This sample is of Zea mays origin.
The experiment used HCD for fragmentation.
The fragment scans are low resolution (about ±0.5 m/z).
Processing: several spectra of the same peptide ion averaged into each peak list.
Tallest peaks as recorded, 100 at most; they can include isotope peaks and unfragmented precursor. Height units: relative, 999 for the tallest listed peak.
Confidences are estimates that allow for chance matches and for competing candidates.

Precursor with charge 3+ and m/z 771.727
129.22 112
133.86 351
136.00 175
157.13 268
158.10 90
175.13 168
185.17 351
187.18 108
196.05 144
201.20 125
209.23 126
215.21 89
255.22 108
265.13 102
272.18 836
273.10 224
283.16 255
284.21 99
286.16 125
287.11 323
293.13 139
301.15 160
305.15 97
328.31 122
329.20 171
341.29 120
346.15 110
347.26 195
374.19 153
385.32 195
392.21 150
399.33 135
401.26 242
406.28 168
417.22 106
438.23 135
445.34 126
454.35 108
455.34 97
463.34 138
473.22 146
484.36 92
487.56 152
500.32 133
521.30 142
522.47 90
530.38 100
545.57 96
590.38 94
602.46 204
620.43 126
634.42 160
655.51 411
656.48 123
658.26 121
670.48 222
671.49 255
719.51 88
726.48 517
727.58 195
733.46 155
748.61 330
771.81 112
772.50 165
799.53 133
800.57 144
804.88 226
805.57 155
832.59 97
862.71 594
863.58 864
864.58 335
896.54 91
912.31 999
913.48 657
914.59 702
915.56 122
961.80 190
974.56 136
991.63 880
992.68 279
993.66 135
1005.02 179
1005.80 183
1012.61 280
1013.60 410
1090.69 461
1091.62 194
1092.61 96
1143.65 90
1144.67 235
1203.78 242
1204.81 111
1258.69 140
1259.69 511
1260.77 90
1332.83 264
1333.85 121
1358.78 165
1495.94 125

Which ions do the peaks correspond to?
175.13 y1 +R
272.18 y2 +P
385.32 y3 +L
484.36 y4 +V
655.51 y6 +GN
328.31 y6 2+
726.48 y7 +A
863.58 y8 +H
991.63 y9 +Q
1090.69 y10 +V
1203.78 y11 +L
602.46 y11 2+
1332.83 y12 +E
1495.94 y13 +Y
748.61 y13 2+
862.71 y15 2+ +DL
912.31 y16 2+ +V
961.80 y17 2+ +V
305.15 b3 +GSC(cam)
392.21 b4 +S
590.38 b6 +VV
255.22 y2-NH3
974.56 y9-NH3
287.11 b3-H2O
374.19 b4-H2O
473.22 b5-H2O
1012.61 b19-H2O 2+
656.48 y6 isotope
727.58 y7 isotope
864.58 y8 isotope
992.68 y9 isotope
1091.62 y10 isotope
1204.81 y11 isotope
1333.85 y12 isotope

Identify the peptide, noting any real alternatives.
GSC(cam)SVVDLYELVQHAGNVLPR
How sure: very high, 99%
Close rivals: n/a

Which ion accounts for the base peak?
The annotation at m/z 912.31 is y16 2+, which stands for the last 16 residues (VDLYELVQHAGNVLPR), charge 2+.